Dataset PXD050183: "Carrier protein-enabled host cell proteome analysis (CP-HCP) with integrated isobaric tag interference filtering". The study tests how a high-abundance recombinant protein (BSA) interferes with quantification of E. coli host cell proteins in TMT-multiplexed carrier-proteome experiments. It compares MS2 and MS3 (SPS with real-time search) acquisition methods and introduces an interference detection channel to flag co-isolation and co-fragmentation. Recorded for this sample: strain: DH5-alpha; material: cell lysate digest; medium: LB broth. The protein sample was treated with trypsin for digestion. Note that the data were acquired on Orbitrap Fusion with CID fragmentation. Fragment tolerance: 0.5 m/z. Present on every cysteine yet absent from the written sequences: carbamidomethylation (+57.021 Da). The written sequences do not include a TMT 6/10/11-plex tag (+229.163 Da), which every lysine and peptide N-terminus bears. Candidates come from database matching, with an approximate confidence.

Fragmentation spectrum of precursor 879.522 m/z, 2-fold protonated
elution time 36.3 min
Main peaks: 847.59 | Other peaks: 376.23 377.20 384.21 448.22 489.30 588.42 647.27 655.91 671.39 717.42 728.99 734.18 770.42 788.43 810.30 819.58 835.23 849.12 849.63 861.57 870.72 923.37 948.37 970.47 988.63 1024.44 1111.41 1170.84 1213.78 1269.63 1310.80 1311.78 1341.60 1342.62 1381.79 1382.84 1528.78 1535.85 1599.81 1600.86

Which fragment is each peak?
{"376.23": "y1 +K", "489.30": "y2 +L", "588.42": "y3 +V", "717.42": "y4 +E", "1310.80": "y10", "655.91": "y10(2+)", "1381.79": "y11 +A", "448.22": "b2 +M[+15.9949]A", "1269.63": "b10", "1024.44": "b8-17", "870.72": "precursor-18(2+)", "1311.78": "y10 isotope"}

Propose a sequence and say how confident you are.
1) M[+15.9949]APPQISAEVLK	99%

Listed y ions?
y1, y2, y3, y4, y10 and y11.

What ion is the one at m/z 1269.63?
That peak, m/z 1269.63, is b10: the first 10 residues (MAPPQISAEV), charge 1+.

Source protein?
Chaperone protein DnaK (dnaK, P0A6Z0), residues 110 to 121.